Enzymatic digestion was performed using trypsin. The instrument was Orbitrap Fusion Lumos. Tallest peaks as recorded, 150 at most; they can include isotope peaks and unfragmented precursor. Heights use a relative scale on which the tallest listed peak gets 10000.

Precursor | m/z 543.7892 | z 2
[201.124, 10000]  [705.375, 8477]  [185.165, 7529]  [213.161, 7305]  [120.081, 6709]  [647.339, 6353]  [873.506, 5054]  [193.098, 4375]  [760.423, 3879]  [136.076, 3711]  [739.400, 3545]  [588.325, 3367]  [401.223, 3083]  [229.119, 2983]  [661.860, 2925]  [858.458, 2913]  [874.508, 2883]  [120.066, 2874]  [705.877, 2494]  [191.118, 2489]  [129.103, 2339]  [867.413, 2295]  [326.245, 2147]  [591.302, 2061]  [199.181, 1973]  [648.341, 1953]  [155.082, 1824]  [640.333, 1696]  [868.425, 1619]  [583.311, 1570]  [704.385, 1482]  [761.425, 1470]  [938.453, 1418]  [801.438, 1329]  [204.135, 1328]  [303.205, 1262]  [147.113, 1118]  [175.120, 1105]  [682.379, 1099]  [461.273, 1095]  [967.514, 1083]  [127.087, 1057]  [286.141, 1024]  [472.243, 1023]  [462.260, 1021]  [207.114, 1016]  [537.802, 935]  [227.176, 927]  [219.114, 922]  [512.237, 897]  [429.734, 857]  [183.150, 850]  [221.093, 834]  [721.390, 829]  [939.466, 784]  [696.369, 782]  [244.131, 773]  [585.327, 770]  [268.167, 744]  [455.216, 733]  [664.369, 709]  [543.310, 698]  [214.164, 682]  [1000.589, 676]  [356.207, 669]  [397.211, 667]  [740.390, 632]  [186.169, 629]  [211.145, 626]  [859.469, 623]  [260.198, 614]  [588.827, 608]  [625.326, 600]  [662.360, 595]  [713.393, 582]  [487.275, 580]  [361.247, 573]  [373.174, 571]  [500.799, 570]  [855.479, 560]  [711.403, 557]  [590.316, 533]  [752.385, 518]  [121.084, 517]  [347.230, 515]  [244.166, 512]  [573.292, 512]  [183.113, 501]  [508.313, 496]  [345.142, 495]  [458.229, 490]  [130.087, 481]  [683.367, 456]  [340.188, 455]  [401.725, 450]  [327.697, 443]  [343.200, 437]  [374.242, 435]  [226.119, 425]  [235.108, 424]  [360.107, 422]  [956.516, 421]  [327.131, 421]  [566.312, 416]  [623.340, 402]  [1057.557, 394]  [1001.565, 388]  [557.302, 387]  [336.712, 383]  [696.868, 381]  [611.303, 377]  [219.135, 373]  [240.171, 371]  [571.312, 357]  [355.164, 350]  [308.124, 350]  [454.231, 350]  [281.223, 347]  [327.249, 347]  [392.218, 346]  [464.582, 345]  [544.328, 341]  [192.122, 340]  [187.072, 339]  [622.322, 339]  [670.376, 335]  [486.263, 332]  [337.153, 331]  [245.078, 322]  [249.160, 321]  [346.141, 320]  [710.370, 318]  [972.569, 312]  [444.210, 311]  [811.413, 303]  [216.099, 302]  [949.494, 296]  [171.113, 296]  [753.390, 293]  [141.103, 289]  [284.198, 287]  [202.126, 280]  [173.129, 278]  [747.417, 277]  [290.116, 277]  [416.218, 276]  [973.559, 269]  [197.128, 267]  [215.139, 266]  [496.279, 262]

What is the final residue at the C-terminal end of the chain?
Threonine, i.e. T.

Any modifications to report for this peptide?
No, there is none to report.

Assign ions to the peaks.
120.066: y1 +T, 219.135: y2 +V, 347.230: y3 +K, 462.260: y4 +D, 591.302: y5 +E, 704.385: y6 +L, 801.438: y7 +P, 401.223: y7++, 858.458: y8 +G, 429.734: y8++, 229.119: b2 +DL, 286.141: b3 +G, 496.279: b5 +PL, 625.326: b6 +E, 967.514: b9 +DKV, 573.292: y5-H2O, 392.218: y7-H2O++, 949.494: b9-H2O, 201.124: a2, 268.167: internal-LGP, 340.188: internal-PLE, 343.200: internal-DKV, 355.164: internal-EDK-H2O, 373.174: internal-EDK, 397.211: internal-GPLE, 455.216: internal-PLED, 472.243: internal-EDKV, 583.311: internal-PLEDK, 682.379: internal-PLEDKV, 202.126: a2 13C, 401.725: y7++ 13C

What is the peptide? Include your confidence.
DLGPLEDKVT [0.99]

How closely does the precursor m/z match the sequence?
That is an error of +3.1 ppm, since the calculated m/z is 543.7875.

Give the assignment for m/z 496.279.
You are looking at b5 at m/z 496.279, which corresponds to the first 5 residues (DLGPL), charge 1+.